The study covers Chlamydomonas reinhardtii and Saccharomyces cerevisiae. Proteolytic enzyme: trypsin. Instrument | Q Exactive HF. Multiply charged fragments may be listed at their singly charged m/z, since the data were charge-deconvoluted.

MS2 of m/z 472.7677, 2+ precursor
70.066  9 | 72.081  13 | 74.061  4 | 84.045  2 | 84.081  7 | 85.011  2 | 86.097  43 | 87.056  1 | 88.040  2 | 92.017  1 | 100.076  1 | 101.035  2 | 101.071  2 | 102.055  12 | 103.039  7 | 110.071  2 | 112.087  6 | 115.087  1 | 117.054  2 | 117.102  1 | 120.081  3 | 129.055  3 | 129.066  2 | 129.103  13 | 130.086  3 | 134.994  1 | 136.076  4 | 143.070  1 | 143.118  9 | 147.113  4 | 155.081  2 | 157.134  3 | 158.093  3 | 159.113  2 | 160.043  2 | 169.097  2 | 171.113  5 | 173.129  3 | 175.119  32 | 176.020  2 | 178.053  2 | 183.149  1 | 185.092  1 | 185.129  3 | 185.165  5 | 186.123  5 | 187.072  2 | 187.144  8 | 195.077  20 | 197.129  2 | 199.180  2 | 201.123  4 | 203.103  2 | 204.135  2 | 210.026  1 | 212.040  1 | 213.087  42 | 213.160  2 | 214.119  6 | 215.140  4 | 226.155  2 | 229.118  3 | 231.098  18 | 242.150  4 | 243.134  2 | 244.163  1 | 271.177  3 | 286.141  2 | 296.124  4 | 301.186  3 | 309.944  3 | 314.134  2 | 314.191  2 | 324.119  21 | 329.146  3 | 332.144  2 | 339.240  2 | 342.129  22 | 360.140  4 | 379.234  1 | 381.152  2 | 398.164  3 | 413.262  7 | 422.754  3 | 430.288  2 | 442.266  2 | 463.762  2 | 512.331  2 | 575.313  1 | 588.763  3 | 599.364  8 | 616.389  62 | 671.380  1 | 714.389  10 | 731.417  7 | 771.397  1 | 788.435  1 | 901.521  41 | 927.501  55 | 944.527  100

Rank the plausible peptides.
1. (carb)-GIDSVVRR (85%)

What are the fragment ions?
y1 175.119 | y3 430.288 | y5 616.389 | y6 731.417 | y7^2 422.754 | b1 101.035 | b2 214.119 | b3 329.146 | y1-NH3 158.093 | y2-NH3 314.191 | y3-NH3 413.262 | y4-NH3 512.331 | y5-NH3 599.364 | y6-NH3 714.389 | b4-H2O 398.164 | a2 186.123 | prec-H2O^2 463.762 | prec 944.527 | immonium V 72.081 | immonium L/I 86.097 | immonium D 88.040 | immonium R-NH3 112.087

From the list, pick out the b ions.
b1, b2 and b3.

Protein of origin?
Large ribosomal subunit protein eL32 (RPL32, P38061, Saccharomyces cerevisiae), residues 37 to 44.

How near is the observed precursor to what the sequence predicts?
theoretical_mz=472.7672; error=+1.0 ppm.

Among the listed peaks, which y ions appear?
y1, y3, y5, y6 and y7.